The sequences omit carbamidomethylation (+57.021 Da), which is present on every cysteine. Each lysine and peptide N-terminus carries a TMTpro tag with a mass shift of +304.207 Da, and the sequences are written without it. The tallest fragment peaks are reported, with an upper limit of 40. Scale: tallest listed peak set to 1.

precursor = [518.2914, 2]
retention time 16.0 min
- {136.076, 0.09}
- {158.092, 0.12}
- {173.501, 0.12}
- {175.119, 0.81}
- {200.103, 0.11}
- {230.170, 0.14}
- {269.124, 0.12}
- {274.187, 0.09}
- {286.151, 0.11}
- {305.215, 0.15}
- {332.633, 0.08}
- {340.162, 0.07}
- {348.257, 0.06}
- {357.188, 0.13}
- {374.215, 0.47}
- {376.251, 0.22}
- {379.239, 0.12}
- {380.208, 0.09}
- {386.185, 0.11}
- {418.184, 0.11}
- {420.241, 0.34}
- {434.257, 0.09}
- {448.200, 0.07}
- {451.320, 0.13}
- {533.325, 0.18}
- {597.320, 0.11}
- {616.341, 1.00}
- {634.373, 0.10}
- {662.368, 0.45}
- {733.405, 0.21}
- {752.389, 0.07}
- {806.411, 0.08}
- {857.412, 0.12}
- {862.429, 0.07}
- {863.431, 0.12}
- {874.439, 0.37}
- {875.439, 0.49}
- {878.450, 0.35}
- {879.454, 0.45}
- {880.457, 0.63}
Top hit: DEIAGAR - very likely
Modifications: only the fixed ones
Elemental formula: C37[13C]7H75N11[15N]2O15
Precursor error: +0.1 ppm
Matched intensity: 46%
Taxon: Rattus norvegicus
Marked peaks:
158.092	y1-NH3
175.119	y1
200.103	internal-AGA
286.151	y3-NH3
305.215	whole tag
357.188	y4-NH3
374.215	y4
420.241	b1
616.341	y6
634.373	a3
662.368	b3
733.405	b4

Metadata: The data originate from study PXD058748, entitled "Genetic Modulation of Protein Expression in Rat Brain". The sample material stems from Rattus norvegicus. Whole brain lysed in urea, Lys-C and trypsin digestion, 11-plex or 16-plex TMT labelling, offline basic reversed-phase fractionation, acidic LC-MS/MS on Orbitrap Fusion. Recorded for this sample: material: whole brain. For digestion, trypsin was used. How were the spectra acquired? On Orbitrap Fusion, using HCD.